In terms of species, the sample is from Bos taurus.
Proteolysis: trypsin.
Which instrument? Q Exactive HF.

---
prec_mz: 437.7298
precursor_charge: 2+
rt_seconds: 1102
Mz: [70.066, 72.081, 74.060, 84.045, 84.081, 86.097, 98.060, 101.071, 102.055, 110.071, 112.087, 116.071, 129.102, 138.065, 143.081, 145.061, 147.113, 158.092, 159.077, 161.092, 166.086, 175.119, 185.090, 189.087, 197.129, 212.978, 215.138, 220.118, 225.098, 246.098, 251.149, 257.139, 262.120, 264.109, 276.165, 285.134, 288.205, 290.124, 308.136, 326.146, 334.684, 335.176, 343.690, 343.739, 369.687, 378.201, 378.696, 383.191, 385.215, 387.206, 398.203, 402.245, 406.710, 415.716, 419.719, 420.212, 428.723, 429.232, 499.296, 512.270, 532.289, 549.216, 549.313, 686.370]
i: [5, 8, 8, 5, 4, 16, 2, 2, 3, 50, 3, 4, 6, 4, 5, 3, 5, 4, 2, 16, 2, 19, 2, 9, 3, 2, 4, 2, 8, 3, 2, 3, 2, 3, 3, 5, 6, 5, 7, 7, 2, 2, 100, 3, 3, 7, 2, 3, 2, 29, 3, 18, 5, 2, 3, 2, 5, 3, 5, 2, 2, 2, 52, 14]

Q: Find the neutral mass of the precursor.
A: Neutral mass: 873.445 Da; formula: (m/z − 1.00728) × 2.

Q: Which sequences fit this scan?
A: TSHFNIR (99%)

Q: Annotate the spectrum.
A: {"343.69": "y5^2+", "549.31": "y4", "110.07": "immonium H", "387.21": "y6^2+", "175.12": "y1", "402.25": "y3", "161.09": "a2", "86.10": "immonium L/I", "686.37": "y5", "189.09": "b2", "225.10": "internal SH", "74.06": "a1", "308.14": "b3-H2O", "378.20": "y6-H2O^2+", "326.15": "b3", "288.21": "y2", "285.13": "internal HF", "428.72": "p-H2O^2+", "158.09": "y1-NH3", "257.14": "internal HF-CO", "112.09": "immonium R-NH3", "335.18": "y5-NH3^2+", "378.70": "y6-NH3^2+", "532.29": "y4-NH3", "385.22": "y3-NH3", "262.12": "internal FN"}

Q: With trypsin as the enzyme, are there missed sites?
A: Zero.